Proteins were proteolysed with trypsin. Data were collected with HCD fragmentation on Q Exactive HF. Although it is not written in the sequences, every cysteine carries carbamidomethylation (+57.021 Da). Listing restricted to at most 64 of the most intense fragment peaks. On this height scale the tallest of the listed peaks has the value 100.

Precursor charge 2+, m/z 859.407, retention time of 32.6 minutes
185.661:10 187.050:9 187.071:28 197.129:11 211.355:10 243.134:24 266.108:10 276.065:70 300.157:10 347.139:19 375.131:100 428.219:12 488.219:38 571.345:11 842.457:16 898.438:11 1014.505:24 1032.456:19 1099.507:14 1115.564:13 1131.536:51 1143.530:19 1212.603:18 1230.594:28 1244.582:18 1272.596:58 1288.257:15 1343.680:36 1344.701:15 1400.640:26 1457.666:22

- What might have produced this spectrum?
  CDVLVVRGDEEQGEL
ID confidence: confident

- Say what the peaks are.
  - internal GE, 187.071
- y2-H2O, 243.134
- b2, 276.065
- y3-H2O, 300.157
- a3, 347.139
- b3, 375.131
- y4-H2O, 428.219
- b4, 488.219
- b7, 842.457
- b9, 1014.505
- y9, 1032.456
- y10, 1131.536
- b10, 1143.530
- y11-H2O, 1212.603
- y11, 1230.594
- b11, 1272.596
- y12, 1343.680
- b12, 1400.640
- b13, 1457.666

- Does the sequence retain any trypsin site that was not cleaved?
  Missed cleavage count: 1; located after R7.

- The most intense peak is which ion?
  Identity of m/z 375.131: b3 - the first 3 residues (CDV), charge 1+.